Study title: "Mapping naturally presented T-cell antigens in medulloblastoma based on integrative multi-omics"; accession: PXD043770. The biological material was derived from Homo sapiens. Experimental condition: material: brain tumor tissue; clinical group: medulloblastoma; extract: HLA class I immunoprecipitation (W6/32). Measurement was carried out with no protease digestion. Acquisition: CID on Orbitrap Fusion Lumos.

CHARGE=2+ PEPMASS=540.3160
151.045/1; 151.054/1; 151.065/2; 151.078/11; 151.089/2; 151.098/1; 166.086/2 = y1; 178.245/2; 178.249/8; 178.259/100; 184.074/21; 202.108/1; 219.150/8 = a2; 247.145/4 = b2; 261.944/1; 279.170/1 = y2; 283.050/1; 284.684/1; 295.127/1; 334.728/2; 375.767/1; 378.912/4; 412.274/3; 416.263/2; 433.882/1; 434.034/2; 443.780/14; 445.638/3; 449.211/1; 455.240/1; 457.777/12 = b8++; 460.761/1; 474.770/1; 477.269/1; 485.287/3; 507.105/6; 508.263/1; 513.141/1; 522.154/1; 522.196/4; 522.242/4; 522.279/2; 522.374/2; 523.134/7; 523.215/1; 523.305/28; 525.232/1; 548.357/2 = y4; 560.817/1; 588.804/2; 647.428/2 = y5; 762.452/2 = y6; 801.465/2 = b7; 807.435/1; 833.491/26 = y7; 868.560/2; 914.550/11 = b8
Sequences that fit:
* FVADVRLIF (near certain)
Elemental formula: C53H82N12O12
Monoisotopic mass: 1078.6175 Da
Matched intensity: 21%
Backbone bonds with an ion: 6 of 8
Protein match: E3 ubiquitin-protein ligase TRIM33 (TRIM33, Q9UPN9)
Position in protein: 1024-1032
Observed mass: 1078.617 Da
Order not fixed by the main ion series: F1-V2, R6-L7